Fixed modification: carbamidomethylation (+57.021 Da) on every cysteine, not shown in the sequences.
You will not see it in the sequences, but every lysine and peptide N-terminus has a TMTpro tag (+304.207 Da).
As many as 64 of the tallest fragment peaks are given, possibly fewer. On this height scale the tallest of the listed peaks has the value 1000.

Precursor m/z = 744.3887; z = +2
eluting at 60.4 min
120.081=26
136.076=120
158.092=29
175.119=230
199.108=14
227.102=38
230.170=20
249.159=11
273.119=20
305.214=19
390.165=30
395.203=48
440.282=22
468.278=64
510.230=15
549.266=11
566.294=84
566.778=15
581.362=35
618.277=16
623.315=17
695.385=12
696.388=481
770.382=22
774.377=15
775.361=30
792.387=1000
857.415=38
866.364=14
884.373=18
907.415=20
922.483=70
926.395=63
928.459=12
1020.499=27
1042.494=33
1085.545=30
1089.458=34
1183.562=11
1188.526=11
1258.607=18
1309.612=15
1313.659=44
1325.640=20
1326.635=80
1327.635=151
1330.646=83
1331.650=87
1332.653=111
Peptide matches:
  YLDPEYIDR: almost certain
Elemental formula: C62[13C]7H103N13[15N]2O21
Monoisotopic mass: 1486.7628 Da
Precursor mass error: -0.0 ppm
Explained intensity: 71%
Precursor neutral mass: 1486.763 Da
Identified fragments:
Y immonium	136.076
y1-NH3	158.092
y1	175.119
internal PE-CO	199.108
internal PE	227.102
y2-NH3	273.119
cleaved tag	305.214
internal PEY	390.165
a1	440.282
b1	468.278
y4-NH3	549.266
y4	566.294
b2	581.362
internal PEYID	618.277
b3	696.388
y6-H2O	774.377
y6-NH3	775.361
y6	792.387
y7	907.415
b5	922.483
y8	1020.499
b6	1085.545
b8	1313.659

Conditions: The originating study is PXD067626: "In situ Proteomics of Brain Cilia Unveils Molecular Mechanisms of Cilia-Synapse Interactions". Sample source (organism): Mus musculus. Experimental condition: extract: streptavidin-enriched biotinylated proteins; fraction: fraction 2. Digestion: trypsin. Which fragmentation method? HCD.